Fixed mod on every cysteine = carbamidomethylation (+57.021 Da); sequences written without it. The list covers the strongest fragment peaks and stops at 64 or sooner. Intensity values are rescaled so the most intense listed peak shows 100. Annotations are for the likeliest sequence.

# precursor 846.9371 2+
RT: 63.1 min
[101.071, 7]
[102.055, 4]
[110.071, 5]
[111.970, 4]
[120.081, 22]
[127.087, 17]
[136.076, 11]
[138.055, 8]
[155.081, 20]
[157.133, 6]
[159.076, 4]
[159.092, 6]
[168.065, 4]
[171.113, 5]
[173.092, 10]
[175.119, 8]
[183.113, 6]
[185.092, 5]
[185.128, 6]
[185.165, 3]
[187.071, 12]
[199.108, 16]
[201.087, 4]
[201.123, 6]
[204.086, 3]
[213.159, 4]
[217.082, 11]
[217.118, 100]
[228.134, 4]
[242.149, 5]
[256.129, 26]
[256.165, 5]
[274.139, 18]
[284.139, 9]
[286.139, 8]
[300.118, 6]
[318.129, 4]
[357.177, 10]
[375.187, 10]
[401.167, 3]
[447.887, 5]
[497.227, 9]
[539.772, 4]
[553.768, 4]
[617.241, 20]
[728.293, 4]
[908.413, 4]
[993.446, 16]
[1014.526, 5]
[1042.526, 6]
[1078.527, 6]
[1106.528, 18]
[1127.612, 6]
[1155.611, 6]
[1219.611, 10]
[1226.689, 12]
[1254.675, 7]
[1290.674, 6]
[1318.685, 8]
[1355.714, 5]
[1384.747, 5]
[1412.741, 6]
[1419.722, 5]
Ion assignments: 217.118 y2 +PT, 274.139 y3 +G, 375.187 y4 +T, 993.446 b9, 497.227 b9++, 1106.528 b10 +I, 553.768 b10++, 1219.611 b11 +L, 1318.685 b12 +V, 1419.722 b13 +T, 102.055 y1-H2O, 199.108 y2-H2O, 256.129 y3-H2O, 357.177 y4-H2O, 1042.526 b10-CH4SO, 1155.611 b11-CH4SO, 1254.675 b12-CH4SO, 1078.527 a10, 127.087 int. GP-CO, 155.081 int. GP, 159.076 int. TG, 171.113 int. GL, 183.113 int. VT-H2O, 185.165 int. LV-CO, 201.123 int. VT, 213.159 int. LV, 136.076 imm. Y
Candidates:
* DM(ox)GSRPYGLILVTGPT, probability 0.85
Modifications: oxidation on M2 | Molecular formula: C74H121N19O24S | Monoisotopic mass: 1691.8553 Da | Precursor mass error: +2.6 ppm | Cleavages seen: 6 of 15 | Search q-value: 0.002 | Precursor neutral mass: 1691.860 Da | Termini: one end was not made by the enzyme | Stretches of unproven order: D1-L9, P15-T16

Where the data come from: Species sampled: Synechococcus elongatus PCC 7942 = FACHB-805. Recorded for this sample: strain: PCC 7942; material: isolated thylakoid membranes; genotype: wild type; medium: BG11; treatment: growth light (40 µmol photons m-2 s-1); time: 14 days. The proteins underwent trypsin digestion. The mass spectrometer used for acquisition was Q Exactive.